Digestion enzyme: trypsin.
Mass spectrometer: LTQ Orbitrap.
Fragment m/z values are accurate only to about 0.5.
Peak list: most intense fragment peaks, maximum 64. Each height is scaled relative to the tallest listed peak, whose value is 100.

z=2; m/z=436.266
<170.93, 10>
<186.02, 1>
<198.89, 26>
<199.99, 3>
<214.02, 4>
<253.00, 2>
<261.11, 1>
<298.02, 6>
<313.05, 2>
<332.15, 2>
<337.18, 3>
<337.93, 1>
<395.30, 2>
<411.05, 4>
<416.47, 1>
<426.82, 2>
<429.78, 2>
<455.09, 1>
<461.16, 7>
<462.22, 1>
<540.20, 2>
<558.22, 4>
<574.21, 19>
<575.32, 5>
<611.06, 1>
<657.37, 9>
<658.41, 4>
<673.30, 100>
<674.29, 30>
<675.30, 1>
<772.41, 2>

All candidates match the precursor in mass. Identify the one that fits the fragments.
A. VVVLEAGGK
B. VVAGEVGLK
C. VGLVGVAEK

Answer: A

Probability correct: 99%
Explained peaks:
  170.93 a2
  198.89 b2
  298.02 b3
  332.15 y4
  337.18 y7^2
  411.05 b4
  461.16 y5
  462.22 y5 13C
  540.20 b5
  574.21 y6
  575.32 y6 13C
  673.30 y7
  674.29 y7 13C